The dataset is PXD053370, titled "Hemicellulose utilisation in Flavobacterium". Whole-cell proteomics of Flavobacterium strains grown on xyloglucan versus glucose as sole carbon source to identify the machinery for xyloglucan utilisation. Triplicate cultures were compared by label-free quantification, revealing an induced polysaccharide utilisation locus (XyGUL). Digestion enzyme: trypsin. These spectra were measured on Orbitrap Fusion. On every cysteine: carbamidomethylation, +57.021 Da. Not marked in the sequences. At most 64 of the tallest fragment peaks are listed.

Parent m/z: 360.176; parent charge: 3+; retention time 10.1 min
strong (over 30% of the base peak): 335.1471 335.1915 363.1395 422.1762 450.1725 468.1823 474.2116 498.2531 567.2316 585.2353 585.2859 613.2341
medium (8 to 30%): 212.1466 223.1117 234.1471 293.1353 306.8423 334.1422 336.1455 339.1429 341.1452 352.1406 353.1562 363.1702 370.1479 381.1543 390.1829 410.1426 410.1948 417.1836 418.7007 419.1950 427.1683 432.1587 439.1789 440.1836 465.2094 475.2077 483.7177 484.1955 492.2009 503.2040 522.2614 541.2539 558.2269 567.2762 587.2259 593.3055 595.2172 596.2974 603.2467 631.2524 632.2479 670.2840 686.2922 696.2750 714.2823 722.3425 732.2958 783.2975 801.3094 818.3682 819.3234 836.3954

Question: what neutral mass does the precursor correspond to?
1077.506 Da, calculated as (m/z − 1.00728) × 3.

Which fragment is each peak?
234.1471 y2 | 335.1915 y3 | 498.2531 y4 | 585.2859 y5 | 722.3425 y6 | 390.1829 y7^2 | 836.3954 y8 | 418.7007 y8^2 | 567.2762 y5-H2O | 818.3682 y8-H2O | 474.2116 y9-H2O^2 | 339.1429 internal GGHS | 439.1789 internal SYTS

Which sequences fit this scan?
IEGGHSYTSK
Estimated confidence: near certain
Runners-up: n/a

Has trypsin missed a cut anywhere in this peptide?
There are none.

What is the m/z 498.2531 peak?
The peak at m/z 498.2531 comes from y4, that is, the last 4 residues (YTSK), charge 1+.

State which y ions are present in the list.
y2, y3, y4, y5, y6, y7 and y8.